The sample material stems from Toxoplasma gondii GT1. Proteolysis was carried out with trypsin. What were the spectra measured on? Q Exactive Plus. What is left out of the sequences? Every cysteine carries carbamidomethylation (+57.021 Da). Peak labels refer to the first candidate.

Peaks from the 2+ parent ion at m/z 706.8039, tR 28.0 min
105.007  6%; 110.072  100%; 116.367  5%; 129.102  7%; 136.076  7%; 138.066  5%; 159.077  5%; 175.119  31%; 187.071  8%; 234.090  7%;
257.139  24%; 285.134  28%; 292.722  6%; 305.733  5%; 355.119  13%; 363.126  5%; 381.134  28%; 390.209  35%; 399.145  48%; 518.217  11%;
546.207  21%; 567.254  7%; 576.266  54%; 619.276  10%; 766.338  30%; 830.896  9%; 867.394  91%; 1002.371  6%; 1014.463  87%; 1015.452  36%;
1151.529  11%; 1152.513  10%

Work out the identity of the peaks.
110.072 immonium H, 175.119 y1, 234.090 a2, 257.139 int. HF-CO, 285.134 int. HF, 381.134 b3-H2O, 390.209 y3, 399.145 b3, 518.217 a4, 546.207 b4, 567.254 y9-H2O(2+), 576.266 y9(2+), 619.276 y5, 766.338 y6, 867.394 y7, 1014.463 y8, 1151.529 y9

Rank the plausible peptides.
  CTHFTFNDNTR [0.99]

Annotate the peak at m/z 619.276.
mz=619.276; ion=y5; description=the last 5 residues (NDNTR), charge 1+